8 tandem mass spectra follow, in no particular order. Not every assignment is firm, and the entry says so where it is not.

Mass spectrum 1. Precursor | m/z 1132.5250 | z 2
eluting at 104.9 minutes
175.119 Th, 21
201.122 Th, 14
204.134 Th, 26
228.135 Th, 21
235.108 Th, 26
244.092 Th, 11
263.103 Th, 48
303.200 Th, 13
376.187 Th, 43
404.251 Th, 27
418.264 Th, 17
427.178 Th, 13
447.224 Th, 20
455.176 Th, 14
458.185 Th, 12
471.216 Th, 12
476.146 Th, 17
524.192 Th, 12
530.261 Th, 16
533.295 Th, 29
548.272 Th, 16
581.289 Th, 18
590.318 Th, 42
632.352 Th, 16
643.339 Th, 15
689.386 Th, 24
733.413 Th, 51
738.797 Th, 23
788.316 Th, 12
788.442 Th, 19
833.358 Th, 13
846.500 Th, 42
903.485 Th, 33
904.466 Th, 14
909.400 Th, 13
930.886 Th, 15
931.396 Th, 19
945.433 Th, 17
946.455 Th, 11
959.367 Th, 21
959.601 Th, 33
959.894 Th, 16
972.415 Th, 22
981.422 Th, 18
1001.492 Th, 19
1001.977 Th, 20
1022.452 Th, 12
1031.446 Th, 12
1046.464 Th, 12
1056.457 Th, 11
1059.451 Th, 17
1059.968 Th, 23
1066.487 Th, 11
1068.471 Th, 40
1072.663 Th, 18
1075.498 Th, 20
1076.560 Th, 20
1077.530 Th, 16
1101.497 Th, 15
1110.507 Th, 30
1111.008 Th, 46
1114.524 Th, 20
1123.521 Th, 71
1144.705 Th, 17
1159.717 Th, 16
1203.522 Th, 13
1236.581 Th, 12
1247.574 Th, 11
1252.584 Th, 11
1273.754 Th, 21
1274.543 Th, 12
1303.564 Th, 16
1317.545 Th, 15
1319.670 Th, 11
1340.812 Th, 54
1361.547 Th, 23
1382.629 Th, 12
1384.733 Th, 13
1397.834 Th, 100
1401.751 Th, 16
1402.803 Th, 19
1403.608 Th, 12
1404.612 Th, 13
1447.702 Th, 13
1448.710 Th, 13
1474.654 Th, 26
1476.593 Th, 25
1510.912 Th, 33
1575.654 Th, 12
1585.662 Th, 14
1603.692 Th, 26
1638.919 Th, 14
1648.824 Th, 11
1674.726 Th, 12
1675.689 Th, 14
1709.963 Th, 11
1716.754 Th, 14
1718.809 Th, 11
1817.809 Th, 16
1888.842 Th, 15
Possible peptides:
* DFIATLEAEAFDDVVGETVGK plus a potassium ion in place of a proton (+37.956 Da), site not determined - 0.90
Protein match: Microtubule-associated protein 4 (MAP4, P27816)
Fragment assignments: 204.134 (y2), 303.200 (y3), 404.251 (y4), 533.295 (y5), 590.318 (y6), 689.386 (y7), 788.442 (y8), 903.485 (y9), 1056.457 (y10), 1203.522 (y11), 1274.543 (y12), 1403.608 (y13), 1474.654 (y14), 1603.692 (y15), 1716.754 (y16), 1817.809 (y17), 909.400 (y17++), 1888.842 (y18), 1001.492 (y19++), 263.103 (b2), 376.187 (b3), 447.224 (b4), 548.272 (b5), 1361.547 (b12), 1476.593 (b13), 1575.654 (b14), 1674.726 (b15), 1585.662 (y15-H2O), 1066.487 (y20-NH3++), 530.261 (b5-H2O), 643.339 (b6-H2O), 235.108 (a2), 1123.521 (precursor-H2O++), 1404.612 (y13 isotope)

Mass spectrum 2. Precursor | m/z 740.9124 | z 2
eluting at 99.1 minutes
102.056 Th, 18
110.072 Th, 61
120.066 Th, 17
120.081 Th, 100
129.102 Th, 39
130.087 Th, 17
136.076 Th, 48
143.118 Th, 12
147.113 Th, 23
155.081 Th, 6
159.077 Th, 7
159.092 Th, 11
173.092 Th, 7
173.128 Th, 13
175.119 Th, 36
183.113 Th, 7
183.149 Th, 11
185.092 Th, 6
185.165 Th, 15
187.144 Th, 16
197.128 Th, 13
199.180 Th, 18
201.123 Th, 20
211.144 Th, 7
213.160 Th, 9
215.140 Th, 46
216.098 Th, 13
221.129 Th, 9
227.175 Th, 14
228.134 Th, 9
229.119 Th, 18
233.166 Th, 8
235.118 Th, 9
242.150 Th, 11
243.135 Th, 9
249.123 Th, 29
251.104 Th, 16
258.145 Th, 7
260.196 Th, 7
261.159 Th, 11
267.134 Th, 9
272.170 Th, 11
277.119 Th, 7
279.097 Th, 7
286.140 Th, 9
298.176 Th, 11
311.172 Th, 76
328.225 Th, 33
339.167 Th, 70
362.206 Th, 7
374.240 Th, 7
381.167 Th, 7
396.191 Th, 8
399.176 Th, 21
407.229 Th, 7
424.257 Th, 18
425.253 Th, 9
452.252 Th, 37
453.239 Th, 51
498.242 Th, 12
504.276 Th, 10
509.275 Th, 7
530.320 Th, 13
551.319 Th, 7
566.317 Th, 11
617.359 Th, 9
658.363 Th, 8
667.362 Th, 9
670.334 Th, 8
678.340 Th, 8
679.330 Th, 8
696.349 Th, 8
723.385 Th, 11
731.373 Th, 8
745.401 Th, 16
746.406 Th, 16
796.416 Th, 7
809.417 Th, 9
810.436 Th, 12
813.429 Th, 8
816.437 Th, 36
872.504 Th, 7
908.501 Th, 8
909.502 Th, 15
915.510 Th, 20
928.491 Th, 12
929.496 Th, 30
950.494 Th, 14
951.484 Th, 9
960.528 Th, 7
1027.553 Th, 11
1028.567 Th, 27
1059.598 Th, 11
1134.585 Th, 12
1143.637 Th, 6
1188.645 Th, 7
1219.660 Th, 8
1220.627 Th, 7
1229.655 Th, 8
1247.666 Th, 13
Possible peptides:
* [Glu->pyro-Glu]-ELLDLVASHFNLK - 0.75
Fragment assignments: 147.113 (y1), 260.196 (y2), 374.240 (y3), 658.363 (y5), 745.401 (y6), 816.437 (y7), 915.510 (y8), 1143.637 (y10), 453.239 (b4), 566.317 (b5), 960.528 (b9), 129.102 (y1-H2O), 130.087 (y1-NH3), 504.276 (y4-NH3), 197.128 (a2), 258.145 (internal VAS), 399.176 (internal HFN), 102.056 (imm(E)), 110.072 (imm(H)), 120.081 (imm(F))

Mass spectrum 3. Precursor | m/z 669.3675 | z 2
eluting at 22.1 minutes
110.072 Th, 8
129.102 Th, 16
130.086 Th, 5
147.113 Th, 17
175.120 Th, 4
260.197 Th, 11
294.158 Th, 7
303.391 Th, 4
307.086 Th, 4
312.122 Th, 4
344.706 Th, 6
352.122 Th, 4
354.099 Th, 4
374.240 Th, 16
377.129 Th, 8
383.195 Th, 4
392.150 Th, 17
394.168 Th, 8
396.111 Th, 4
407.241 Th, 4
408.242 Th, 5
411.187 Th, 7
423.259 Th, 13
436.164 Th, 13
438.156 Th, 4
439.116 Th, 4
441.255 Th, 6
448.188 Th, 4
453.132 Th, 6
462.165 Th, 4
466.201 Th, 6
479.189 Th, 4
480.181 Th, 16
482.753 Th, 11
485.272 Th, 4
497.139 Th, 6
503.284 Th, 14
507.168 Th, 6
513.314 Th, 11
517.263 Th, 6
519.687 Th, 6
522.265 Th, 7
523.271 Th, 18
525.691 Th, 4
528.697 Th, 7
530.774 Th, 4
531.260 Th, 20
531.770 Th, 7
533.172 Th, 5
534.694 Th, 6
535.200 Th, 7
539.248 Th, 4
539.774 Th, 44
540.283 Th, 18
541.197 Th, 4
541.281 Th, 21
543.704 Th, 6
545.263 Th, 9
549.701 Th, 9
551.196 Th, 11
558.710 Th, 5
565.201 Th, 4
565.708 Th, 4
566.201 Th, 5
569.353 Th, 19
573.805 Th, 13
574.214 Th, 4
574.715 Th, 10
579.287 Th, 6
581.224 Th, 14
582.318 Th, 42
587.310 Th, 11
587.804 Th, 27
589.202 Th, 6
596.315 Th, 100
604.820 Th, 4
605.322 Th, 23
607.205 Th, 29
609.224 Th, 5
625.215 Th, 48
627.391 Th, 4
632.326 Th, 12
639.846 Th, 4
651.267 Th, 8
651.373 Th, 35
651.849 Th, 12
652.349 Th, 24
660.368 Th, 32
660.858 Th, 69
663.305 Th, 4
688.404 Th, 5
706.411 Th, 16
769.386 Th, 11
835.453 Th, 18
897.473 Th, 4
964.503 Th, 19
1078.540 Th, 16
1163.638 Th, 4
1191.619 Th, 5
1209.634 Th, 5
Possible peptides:
* [Carbamidomethyl]-RLNKHEENLK - 0.55
Fragment assignments: 147.113 (y1), 260.197 (y2), 374.240 (y3), 503.284 (y4), 632.326 (y5), 769.386 (y6), 897.473 (y7), 441.255 (b3), 569.353 (b4), 706.411 (b5), 835.453 (b6), 964.503 (b7), 482.753 (b7++), 1078.540 (b8), 539.774 (b8++), 1191.619 (b9), 596.315 (b9++), 129.102 (y1-H2O), 130.086 (y1-NH3), 485.272 (y4-H2O), 688.404 (b5-H2O), 344.706 (b5-H2O++), 530.774 (b8-H2O++), 531.260 (b8-NH3++), 587.310 (b9-H2O++), 587.804 (b9-NH3++), 660.368 (precursor-H2O++), 660.858 (precursor-NH3++), 110.072 (imm(H))

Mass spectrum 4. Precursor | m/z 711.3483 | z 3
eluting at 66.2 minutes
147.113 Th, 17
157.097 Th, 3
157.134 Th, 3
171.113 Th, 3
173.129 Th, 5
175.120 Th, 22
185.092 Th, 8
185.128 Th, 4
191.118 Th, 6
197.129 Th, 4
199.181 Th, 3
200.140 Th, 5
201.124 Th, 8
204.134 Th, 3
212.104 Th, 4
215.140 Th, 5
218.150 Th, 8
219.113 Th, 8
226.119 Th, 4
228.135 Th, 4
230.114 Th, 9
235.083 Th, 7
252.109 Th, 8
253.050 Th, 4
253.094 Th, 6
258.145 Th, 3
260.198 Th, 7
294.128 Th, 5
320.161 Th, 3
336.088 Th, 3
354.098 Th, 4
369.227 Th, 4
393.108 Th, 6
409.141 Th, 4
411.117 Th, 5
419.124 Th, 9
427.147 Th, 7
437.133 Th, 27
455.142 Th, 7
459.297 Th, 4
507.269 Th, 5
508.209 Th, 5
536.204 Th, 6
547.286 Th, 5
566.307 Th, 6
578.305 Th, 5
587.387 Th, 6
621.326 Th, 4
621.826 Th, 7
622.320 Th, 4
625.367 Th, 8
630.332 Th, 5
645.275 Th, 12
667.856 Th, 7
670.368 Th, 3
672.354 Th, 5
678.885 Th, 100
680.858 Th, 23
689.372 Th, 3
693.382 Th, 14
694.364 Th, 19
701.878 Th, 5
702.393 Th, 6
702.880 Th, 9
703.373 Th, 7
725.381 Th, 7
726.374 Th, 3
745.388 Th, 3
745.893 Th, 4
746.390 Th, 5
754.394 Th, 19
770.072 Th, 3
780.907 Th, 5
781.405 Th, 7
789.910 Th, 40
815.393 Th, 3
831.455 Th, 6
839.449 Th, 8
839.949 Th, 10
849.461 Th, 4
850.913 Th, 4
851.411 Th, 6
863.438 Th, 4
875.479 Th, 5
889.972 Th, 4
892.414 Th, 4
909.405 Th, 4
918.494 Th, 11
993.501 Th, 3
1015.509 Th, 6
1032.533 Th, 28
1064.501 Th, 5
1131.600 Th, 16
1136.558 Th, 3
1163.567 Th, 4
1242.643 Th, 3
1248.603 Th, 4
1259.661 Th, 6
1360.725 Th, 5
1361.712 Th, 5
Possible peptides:
* TC[Trioxidation]TTVAFTQVNSEDKGALAK - 0.90
PTMs: trioxidation on C2
Formula: C88H146N24O35S
Bonds covered: 15 of 19
Protein match: Large ribosomal subunit protein eL8 (RPL7A, P62424)
Fragment assignments: 147.113 (y1), 218.150 (y2), 459.297 (y5), 587.387 (y6), 831.455 (y8), 918.494 (y9), 1032.533 (y10), 1131.600 (y11), 566.307 (y11++), 1259.661 (y12), 630.332 (y12++), 1360.725 (y13), 680.858 (y13++), 754.394 (y14++), 789.910 (y15++), 839.449 (y16++), 889.972 (y17++), 253.050 (b2), 354.098 (b3), 455.142 (b4), 200.140 (y2-H2O), 201.124 (y2-NH3), 1015.509 (y10-NH3), 1242.643 (y12-NH3), 621.326 (y12-H2O++), 621.826 (y12-NH3++), 672.354 (y13-NH3++), 745.388 (y14-H2O++), 780.907 (y15-H2O++), 781.405 (y15-NH3++), 336.088 (b3-H2O), 437.133 (b4-H2O), 536.204 (b5-H2O), 427.147 (a4), 320.161 (internal AFT), 745.893 (y14-H2O++ isotope), 746.390 (y14-H2O++ 2nd isotope), 839.949 (y16++ isotope)

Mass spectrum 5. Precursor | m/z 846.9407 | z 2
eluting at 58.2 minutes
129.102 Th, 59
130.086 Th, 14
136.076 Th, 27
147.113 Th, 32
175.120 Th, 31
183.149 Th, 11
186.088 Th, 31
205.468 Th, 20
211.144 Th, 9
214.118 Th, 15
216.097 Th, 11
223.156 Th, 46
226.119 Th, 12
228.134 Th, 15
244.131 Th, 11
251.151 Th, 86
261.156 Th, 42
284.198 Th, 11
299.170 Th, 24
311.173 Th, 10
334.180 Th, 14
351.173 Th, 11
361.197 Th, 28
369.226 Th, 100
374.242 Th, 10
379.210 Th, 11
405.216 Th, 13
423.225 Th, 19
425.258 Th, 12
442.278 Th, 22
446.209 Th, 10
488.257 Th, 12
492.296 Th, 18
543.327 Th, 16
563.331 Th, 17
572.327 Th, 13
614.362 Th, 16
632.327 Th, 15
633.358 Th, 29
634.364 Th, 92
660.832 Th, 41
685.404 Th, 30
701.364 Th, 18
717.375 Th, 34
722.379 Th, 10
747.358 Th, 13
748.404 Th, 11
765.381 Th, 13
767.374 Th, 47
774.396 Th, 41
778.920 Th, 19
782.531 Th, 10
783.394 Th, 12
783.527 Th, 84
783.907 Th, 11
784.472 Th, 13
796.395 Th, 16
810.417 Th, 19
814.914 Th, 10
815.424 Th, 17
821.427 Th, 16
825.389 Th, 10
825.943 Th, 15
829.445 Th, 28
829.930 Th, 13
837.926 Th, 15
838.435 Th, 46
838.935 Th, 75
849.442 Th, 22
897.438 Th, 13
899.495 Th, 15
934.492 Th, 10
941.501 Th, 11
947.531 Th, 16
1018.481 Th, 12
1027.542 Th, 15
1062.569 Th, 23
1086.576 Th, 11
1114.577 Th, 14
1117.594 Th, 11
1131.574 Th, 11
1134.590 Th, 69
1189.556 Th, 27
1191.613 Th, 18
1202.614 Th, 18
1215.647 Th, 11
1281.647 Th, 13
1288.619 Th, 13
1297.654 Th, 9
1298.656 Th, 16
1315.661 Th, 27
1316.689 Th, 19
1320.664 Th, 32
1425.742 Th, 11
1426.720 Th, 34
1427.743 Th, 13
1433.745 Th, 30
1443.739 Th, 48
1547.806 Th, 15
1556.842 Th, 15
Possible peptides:
* GQILM[Oxidation]PNIGYGSNK[Carbamidomethyl]K - 0.35
Fragment assignments: 147.113 (y1), 810.417 (y7), 1134.590 (y10), 1281.647 (y11), 186.088 (b2), 299.170 (b3), 129.102 (y1-H2O), 130.086 (y1-NH3), 1297.654 (b13-CH4SO), 765.381 (b14-NH3++), 837.926 (precursor-H2O++), 838.435 (precursor-NH3++), 136.076 (imm(Y)), 838.935 (precursor-NH3++ isotope)

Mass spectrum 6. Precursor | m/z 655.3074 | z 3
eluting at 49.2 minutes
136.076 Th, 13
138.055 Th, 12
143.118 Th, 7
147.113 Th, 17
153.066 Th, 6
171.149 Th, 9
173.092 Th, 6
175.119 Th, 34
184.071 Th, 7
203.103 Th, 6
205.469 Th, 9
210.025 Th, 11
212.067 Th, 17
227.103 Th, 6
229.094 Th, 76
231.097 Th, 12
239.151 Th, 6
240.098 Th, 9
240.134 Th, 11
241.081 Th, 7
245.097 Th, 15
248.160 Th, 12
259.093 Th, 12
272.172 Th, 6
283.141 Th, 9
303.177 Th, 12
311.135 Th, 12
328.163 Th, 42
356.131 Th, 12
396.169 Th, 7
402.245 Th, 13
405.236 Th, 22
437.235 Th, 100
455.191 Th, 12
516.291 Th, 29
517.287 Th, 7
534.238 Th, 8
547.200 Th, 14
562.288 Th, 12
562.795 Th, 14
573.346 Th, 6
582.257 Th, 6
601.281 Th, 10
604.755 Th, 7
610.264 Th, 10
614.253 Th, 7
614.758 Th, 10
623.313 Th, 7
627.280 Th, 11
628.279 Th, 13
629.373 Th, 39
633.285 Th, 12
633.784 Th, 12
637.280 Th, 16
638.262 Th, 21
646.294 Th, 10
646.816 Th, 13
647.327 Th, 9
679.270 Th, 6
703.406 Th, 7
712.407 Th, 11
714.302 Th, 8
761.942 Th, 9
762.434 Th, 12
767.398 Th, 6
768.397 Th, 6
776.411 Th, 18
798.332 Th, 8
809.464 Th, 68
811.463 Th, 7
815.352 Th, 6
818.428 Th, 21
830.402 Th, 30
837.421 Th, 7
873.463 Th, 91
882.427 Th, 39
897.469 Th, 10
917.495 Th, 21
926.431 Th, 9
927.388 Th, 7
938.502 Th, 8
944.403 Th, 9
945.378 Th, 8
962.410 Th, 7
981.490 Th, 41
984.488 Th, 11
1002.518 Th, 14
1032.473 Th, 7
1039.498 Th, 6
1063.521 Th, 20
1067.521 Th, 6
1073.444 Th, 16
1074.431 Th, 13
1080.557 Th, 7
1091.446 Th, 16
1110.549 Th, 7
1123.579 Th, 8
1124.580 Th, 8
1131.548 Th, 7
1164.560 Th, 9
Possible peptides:
* QKN[Deamidated]GDTSTEEPM[Oxidation]LNVQR - 0.98
PTMs: deamidation on N3 and oxidation on M12
Formula: C78H130N24O33S
Bonds covered: 9 of 16
Protein match: Small ribosomal subunit protein mS34 (MRPS34, P82930)
Fragment assignments: 175.119 (y1), 303.177 (y2), 402.245 (y3), 516.291 (y4), 629.373 (y5), 776.411 (y6), 873.463 (y7), 437.235 (y7++), 1002.518 (y8), 1131.548 (y9), 962.410 (b9), 1091.446 (b10), 712.407 (y6-CH4SO), 809.464 (y7-CH4SO), 405.236 (y7-CH4SO++), 938.502 (y8-CH4SO), 984.488 (y8-H2O), 239.151 (b2-H2O), 240.134 (b2-NH3), 627.280 (b6-H2O), 714.302 (b7-H2O), 815.352 (b8-H2O), 944.403 (b9-H2O), 945.378 (b9-NH3), 1073.444 (b10-H2O), 1074.431 (b10-NH3)

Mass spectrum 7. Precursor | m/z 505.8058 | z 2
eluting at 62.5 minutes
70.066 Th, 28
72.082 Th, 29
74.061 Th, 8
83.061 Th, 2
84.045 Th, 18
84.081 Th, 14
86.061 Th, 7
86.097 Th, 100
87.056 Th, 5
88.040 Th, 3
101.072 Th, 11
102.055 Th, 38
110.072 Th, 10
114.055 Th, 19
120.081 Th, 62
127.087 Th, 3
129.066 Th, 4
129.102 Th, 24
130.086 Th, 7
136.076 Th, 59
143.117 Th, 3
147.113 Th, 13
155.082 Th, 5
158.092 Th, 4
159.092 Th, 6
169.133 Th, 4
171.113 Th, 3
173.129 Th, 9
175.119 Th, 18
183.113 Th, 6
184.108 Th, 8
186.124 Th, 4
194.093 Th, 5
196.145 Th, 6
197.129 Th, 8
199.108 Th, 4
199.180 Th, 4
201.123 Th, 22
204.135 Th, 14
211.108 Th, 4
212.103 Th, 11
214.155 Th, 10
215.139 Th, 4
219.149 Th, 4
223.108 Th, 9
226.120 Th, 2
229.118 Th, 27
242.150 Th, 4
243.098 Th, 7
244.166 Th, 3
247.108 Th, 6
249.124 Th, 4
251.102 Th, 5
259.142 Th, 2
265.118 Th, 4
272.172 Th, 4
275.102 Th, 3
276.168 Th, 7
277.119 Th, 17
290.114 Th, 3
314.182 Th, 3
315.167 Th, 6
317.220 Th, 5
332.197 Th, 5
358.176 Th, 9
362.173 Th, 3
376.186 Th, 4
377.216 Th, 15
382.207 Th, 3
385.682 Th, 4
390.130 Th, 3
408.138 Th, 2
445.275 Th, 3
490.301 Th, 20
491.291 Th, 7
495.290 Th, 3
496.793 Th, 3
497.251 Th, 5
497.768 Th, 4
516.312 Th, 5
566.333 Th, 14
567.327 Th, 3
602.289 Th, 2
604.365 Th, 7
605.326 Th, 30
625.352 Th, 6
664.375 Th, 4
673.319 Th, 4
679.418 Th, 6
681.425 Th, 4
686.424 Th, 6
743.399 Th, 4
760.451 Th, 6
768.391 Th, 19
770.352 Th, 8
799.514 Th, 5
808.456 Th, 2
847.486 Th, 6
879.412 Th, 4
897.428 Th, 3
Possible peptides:
* QT[Dehydrated]IGLALQGK - 0.75
Fragment assignments: 147.113 (y1), 204.135 (y2), 332.197 (y3), 445.275 (y4), 516.312 (y5), 686.424 (y7), 799.514 (y8), 212.103 (b2), 382.207 (b4), 495.290 (b5), 566.333 (b6), 679.418 (b7), 129.102 (y1-H2O), 130.086 (y1-NH3), 186.124 (y2-H2O), 314.182 (y3-H2O), 315.167 (y3-NH3), 194.093 (b2-H2O), 101.072 (a1), 184.108 (a2), 496.793 (precursor-H2O++), 242.150 (internal GLA), 84.045 (imm(Q-NH3)), 84.081 (imm(K-NH3)), 86.097 (imm(L/I))

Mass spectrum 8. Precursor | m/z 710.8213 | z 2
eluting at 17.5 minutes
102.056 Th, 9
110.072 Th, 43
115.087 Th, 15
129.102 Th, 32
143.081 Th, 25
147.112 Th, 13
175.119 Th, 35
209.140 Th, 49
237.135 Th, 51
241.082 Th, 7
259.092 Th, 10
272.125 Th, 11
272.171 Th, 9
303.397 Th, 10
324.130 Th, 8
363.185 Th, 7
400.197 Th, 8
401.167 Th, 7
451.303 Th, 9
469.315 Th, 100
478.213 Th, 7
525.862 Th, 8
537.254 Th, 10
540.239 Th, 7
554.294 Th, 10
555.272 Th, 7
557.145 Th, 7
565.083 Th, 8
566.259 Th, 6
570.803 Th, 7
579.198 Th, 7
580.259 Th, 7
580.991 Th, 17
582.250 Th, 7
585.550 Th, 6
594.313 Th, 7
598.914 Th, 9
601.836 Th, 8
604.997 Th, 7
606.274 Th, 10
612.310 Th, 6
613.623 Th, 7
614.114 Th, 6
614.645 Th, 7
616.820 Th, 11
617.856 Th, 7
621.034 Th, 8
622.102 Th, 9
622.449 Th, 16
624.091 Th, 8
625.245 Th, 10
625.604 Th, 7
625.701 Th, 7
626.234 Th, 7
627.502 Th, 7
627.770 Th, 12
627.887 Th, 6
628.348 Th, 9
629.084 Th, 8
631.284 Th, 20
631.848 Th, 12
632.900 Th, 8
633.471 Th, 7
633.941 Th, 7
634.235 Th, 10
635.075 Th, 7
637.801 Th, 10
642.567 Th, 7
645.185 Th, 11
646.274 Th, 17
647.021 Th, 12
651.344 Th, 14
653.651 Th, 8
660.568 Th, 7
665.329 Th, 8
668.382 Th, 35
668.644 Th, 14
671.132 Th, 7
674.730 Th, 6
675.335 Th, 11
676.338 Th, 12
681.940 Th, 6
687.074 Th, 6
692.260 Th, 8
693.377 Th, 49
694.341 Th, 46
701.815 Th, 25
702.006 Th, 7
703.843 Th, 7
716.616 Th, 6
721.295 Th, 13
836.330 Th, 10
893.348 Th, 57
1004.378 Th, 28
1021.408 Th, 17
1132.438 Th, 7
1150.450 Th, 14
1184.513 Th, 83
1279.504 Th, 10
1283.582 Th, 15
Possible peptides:
* HVSSETDESC[Carbamidomethyl]K[Methyl]K - 0.60
* HVSSETDE[Methyl]SC[Carbamidomethyl]KK - 0.25
These differ only in where the modification sits.
Protein match: Regulation of nuclear pre-mRNA domain-containing protein 1A (RPRD1A, Q96P16)
Fragment assignments for the leading candidate: 147.112 (y1), 665.329 (y5), 1184.513 (y10), 1283.582 (y11), 237.135 (b2), 540.239 (b5), 1132.438 (b10), 129.102 (y1-H2O), 209.140 (a2), 701.815 (precursor-H2O++), 102.056 (imm(E)), 110.072 (imm(H))

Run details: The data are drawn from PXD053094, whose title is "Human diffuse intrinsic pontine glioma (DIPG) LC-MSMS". In terms of species, the sample is from Homo sapiens. Conditions of this sample: material: anti-Flag immunoprecipitate from whole-cell lysate; extract: Flag affinity pull-down, SDS-PAGE gel bands. Digestion was done with trypsin. Peptides were fragmented with HCD and the spectra were recorded on Q Exactive HF.